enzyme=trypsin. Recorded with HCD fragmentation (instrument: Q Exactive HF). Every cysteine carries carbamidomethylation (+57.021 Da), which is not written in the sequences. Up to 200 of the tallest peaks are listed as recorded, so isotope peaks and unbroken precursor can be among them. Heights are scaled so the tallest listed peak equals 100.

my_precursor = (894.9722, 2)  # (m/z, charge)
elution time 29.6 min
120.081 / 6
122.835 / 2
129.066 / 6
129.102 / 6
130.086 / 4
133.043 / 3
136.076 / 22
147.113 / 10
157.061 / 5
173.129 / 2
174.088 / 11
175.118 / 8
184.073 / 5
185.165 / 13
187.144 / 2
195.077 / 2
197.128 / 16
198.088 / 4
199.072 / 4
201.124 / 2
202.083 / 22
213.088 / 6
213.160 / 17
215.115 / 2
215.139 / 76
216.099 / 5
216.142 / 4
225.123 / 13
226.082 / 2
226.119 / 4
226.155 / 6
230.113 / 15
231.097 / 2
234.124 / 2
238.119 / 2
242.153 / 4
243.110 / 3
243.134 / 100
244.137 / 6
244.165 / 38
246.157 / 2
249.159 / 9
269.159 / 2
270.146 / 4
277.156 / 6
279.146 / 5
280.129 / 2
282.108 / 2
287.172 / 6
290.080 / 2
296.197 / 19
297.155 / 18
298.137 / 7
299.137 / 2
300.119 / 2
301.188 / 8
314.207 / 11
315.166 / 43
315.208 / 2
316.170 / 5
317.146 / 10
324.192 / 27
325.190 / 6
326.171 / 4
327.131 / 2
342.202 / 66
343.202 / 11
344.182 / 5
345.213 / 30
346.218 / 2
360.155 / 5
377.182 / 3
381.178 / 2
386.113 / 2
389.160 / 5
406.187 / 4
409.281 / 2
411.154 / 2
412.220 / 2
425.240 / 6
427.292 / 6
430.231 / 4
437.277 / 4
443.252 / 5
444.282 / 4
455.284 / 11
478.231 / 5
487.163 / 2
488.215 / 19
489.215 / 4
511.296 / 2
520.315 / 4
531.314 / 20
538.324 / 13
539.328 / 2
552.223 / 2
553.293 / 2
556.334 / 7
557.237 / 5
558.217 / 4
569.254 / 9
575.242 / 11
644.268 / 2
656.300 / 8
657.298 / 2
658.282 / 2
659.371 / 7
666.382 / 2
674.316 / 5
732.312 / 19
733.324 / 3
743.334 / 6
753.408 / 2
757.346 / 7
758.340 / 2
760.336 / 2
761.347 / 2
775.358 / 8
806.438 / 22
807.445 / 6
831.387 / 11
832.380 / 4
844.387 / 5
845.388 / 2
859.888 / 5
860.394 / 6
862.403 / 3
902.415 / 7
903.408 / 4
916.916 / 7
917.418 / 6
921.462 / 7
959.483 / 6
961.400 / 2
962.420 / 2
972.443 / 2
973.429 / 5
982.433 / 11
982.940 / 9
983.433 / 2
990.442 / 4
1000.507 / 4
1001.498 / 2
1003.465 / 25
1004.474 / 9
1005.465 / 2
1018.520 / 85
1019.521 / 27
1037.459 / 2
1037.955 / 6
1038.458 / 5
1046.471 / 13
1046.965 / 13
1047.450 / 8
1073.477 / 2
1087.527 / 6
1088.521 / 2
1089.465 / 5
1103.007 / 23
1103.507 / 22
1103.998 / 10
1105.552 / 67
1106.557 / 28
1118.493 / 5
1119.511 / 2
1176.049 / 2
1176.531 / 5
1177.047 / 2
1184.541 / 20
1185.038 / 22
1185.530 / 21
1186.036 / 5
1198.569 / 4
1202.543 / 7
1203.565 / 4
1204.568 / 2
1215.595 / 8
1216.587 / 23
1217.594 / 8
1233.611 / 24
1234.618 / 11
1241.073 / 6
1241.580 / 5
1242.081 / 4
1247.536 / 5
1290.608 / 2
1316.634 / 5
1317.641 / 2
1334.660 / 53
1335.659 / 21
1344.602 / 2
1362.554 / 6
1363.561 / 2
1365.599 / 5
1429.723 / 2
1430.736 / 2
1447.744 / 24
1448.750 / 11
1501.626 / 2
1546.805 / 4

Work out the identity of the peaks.
147.113 y_1
244.165 y_2
345.213 y_3
444.282 y_4
531.314 y_5
659.371 y_6
806.438 y_7
921.462 y_8
1018.520 y_9
1105.552 y_10
1233.611 y_11
1334.660 y_12
1447.744 y_13
1546.805 y_14
243.134 b_2
342.202 b_3
455.284 b_4
556.334 b_5
129.102 y_1-H2O
130.086 y_1-NH3
226.155 y_2-H2O
1000.507 y_9-H2O
1215.595 y_11-H2O
1216.587 y_11-NH3
1429.723 y_13-H2O
225.123 b_2-H2O
324.192 b_3-H2O
437.277 b_4-H2O
538.324 b_5-H2O
666.382 b_6-H2O
753.408 b_7-H2O
215.139 a_2
314.207 a_3
427.292 a_4
173.129 int VT-CO
185.165 int IV-CO
198.088 int QS-H2O
201.124 int VT
213.088 int PD
213.160 int IV
216.099 int QS
230.113 int TQ
282.108 int SPD-H2O
297.155 int QSV-H2O
299.137 int TQS-H2O
300.119 int SPD
315.166 int QSV
317.146 int TQS
360.155 int PDF
430.231 int LTQS
488.215 int PDFQ
575.242 int PDFQS
674.316 int PDFQSV
120.081 imm. F
216.142 a_2 iso1
244.137 b_2 iso1
315.208 a_3 iso1
316.170 int QSV iso1
343.202 b_3 iso1
346.218 y_3 iso1
489.215 int PDFQ iso1
539.328 b_5-H2O iso1
807.445 y_7 iso1
1019.521 y_9 iso1
1106.557 y_10 iso1
1217.594 y_11-NH3 iso1
1234.618 y_11 iso1
1335.659 y_12 iso1
1430.736 y_13-H2O iso1
1448.750 y_13 iso1

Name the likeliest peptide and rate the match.
- EIVLTQSPDFQSVTPK [99%]

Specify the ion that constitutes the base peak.
Ion b_2 is the peak at m/z 243.134: the first 2 residues (EI), charge 1+.

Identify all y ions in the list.
y1, y2, y3, y4, y5, y6, y7, y8, y9, y10, y11, y12, y13 and y14.

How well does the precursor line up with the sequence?
The calculated m/z is 894.9725, so the error is -0.4 ppm.

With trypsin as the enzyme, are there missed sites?
No.